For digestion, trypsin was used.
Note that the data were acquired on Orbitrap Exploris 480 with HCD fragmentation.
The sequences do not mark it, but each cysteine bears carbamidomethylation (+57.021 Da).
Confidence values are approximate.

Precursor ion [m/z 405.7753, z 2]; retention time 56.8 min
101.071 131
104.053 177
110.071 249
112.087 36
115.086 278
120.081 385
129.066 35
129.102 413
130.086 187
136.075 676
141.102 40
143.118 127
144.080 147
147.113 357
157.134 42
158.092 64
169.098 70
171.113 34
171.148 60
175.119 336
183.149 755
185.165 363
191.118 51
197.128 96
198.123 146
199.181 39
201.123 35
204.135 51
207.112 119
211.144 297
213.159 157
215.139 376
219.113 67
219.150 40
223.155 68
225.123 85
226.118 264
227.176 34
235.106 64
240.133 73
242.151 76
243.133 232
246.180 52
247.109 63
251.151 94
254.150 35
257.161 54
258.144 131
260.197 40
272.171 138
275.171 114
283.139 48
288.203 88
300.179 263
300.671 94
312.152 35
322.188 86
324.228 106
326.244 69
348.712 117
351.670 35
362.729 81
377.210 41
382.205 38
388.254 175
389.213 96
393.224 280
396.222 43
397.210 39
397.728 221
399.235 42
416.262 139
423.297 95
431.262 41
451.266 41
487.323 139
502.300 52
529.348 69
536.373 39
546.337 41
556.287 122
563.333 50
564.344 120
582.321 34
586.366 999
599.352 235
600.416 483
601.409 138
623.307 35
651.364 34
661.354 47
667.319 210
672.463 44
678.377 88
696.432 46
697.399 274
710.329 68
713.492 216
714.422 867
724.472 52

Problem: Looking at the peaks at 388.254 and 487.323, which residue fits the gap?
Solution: Measured gap 99.069 versus residue mass 99.068: a match to valine (V).

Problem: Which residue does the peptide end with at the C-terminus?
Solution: Lysine, i.e. K.

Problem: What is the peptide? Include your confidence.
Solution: PIIVLQK - very strong

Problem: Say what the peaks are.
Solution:
183.149 a2
129.102 y1-18
147.113 y1
211.144 b2
713.492 y6
130.086 y1-17
388.254 y3
487.323 y4
101.071 immonium Q
258.144 y2-17
275.171 y2
324.228 b3
423.297 b4
326.244 IIV internal
257.161 y2-18

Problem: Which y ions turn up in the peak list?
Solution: y1, y2, y3, y4 and y6.